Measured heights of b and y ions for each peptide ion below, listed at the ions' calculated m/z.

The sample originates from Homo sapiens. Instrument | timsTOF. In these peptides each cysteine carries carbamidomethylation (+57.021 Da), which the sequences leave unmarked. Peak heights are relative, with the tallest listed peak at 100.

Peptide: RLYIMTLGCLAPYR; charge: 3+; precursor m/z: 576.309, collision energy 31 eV
338.182 68 y2
390.197 84 y6 2+
433.256 37 b3
435.235 10 y3
446.260 100 b7 2+
506.272 100 y4
546.340 98 b4
611.328 62 b10 2+
619.356 40 y5
677.380 88 b5
778.428 69 b6
779.387 55 y6
836.408 38 y7
891.512 9 b7
948.534 55 b8
949.492 49 y8
1108.564 60 b9

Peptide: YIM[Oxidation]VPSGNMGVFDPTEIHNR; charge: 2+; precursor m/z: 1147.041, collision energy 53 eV
424.190 49 b3
426.221 92 y3
523.258 100 b4
764.365 57 b7
866.448 34 y7
981.475 47 y8
1009.448 44 b9
1128.543 60 y9
1284.633 51 y11

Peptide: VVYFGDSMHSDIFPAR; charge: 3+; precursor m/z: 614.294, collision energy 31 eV
343.209 94 y3
471.743 78 y8 2+
490.277 86 y4
537.263 22 y9 2+
580.779 73 y10 2+
603.361 33 y5
638.293 100 y11 2+
666.804 60 y12 2+
718.388 29 y6
740.338 58 y13 2+
805.420 60 y7
821.870 48 y14 2+
871.404 59 y15 2+
942.479 95 y8
1073.520 77 y9
1332.600 42 y12

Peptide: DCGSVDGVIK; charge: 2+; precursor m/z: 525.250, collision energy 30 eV
276.065 48 b2
416.287 42 y4
519.187 13 b5
531.314 45 y5
630.382 23 y6
691.235 19 b7
717.414 43 y7
774.436 100 y8
903.388 17 b9

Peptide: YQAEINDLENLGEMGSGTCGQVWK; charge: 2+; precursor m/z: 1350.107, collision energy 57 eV
292.129 70 b2
432.261 43 y3
492.209 47 b4
560.319 64 y4
605.293 43 b5
617.341 46 y5
719.336 50 b6
777.371 50 y6
834.363 38 b7
878.419 41 y7
947.447 60 b8
1022.472 71 y9
1076.490 36 b9
1079.494 67 y10
1190.532 34 b10
1303.616 44 b11
1339.577 19 y12
1396.598 59 y13
1489.681 47 b13
1620.721 100 b14

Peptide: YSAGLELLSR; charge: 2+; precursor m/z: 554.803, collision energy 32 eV
322.140 63 b3
375.235 23 y3
488.319 42 y4
617.362 100 y5
621.288 21 b6
730.446 44 y6
787.467 91 y7
858.504 87 y8
945.536 63 y9